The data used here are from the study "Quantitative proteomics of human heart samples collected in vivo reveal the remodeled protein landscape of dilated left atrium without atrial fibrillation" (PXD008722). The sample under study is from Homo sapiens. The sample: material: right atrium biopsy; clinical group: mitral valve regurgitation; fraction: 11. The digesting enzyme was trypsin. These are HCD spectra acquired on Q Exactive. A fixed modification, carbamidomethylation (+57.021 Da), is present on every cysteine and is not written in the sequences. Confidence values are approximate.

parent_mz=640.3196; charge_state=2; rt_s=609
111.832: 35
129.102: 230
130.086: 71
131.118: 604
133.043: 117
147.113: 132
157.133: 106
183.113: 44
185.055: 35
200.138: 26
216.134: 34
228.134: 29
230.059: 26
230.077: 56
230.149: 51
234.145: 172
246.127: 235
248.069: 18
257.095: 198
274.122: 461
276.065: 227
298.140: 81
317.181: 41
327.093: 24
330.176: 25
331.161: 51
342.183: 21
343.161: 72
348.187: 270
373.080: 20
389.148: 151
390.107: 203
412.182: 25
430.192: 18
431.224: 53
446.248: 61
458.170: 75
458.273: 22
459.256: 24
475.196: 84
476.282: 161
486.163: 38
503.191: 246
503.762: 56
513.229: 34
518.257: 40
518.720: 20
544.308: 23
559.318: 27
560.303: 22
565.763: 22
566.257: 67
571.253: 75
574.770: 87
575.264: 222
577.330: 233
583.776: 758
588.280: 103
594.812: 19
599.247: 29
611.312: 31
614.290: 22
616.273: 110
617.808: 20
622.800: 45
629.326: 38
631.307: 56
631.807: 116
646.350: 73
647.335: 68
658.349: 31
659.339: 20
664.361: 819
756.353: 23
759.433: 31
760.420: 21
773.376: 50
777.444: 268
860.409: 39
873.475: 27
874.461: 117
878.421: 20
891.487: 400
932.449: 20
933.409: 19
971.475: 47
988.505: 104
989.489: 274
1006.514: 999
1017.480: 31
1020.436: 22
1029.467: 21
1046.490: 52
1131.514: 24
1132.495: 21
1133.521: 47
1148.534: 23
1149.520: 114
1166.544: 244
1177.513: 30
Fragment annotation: 147.113: y1+ +K | 234.145: y2+ +S | 348.187: y3+ +N | 476.282: y4+ +K | 577.330: y5+ +T | 664.361: y6+ +S | 777.444: y7+ +L | 891.487: y8+ +N | 446.248: y8++ | 1006.514: y9+ +D | 503.762: y9++ | 1166.544: y10+ +C | 583.776: y10++ | 274.122: b2+ +LC | 389.148: b3+ +D | 503.191: b4+ +N | 616.273: b5+ +L | 932.449: b8+ +STK | 1046.490: b9+ +N | 1133.521: b10+ +S | 129.102: y1-H2O+ | 130.086: y1-NH3+ | 216.134: y2-H2O+ | 330.176: y3-H2O+ | 331.161: y3-NH3+ | 458.273: y4-H2O+ | 459.256: y4-NH3+ | 559.318: y5-H2O+ | 560.303: y5-NH3+ | 646.350: y6-H2O+ | 647.335: y6-NH3+ | 759.433: y7-H2O+ | 760.420: y7-NH3+ | 873.475: y8-H2O+ | 874.461: y8-NH3+ | 988.505: y9-H2O+ | 989.489: y9-NH3+ | 1148.534: y10-H2O+ | 1149.520: y10-NH3+ | 574.770: y10-H2O++ | 575.264: y10-NH3++ | 486.163: b4-NH3+ | 599.247: b5-NH3+ | 1029.467: b9-NH3+ | 246.127: a2+ | 475.196: a4+ | 588.280: a5+ | 631.307: precursor-H2O++ | 631.807: precursor-NH3++ | 200.138: int NL-CO | 228.134: int NL | 230.077: int DN | 230.149: int TK | 248.069: int CD-CO | 276.065: int CD | 317.181: int STK | 343.161: int DNL | 390.107: int CDN | 430.192: int DNLS | 431.224: int STKN | 133.043: imm(C(cam))
Leading candidate: LCDNLSTKNSK, probability 99%
Modified residues: only the fixed ones
Chemical formula: C51H90N16O20S
Monoisotopic mass: 1278.6238 Da
Precursor error: +0.7 ppm
Intensity explained: 81%
Bond coverage: 10 of 10
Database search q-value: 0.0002
Residues the ladder does not order: none